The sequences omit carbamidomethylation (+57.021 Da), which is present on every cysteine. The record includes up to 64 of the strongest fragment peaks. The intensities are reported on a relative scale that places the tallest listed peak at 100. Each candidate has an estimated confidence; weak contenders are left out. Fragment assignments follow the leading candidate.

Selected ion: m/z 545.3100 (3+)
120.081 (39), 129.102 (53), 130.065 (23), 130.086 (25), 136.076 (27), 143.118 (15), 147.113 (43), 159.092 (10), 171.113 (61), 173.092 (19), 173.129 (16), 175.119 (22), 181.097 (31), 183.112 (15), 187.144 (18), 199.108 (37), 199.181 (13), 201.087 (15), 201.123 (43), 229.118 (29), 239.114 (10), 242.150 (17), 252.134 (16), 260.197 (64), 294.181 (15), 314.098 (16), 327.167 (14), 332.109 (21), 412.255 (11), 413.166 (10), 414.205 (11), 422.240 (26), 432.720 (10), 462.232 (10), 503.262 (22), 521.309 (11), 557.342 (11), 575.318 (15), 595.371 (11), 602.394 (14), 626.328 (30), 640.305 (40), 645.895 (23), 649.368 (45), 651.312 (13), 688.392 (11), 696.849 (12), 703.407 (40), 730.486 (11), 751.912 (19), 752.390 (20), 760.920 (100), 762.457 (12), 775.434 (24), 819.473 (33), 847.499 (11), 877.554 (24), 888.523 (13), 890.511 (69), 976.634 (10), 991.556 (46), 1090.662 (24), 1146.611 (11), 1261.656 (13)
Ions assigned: y1 +K = 147.11 | y2 +L = 260.20 | y5 +KVD = 602.39 | y6 +K = 730.49 | y7 +F = 877.55 | y8 +V = 976.63 | y9 +N = 1090.66 | y10++ +V = 595.37 | y11++ +T = 645.90 | y12++ +D = 703.41 | y13++ +D = 760.92 | b2 +ID = 229.12 | y1-H2O = 129.10 | y1-NH3 = 130.09 | y13-H2O++ = 751.91 | b6-H2O = 640.31 | a2 = 201.12 | int. DDT-H2O = 314.10 | int. DDT = 332.11 | imm. F = 120.08
Matches:
  IDDTVNVFKKVDLK | secure, 99%
Modifications: none | Chemical formula: C74H124N18O23 | Error: -0.3 ppm | Cleavages seen: 11 of 13 | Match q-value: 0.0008 | Measured neutral mass: 1632.908 Da | Residues the ladder does not order: K10-D12

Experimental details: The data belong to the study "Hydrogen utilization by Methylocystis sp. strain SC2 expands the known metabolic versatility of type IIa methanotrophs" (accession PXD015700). Derived from Methylocystis hydrogenophila. Proteins were proteolysed with trypsin. The mass spectrometer was Q Exactive.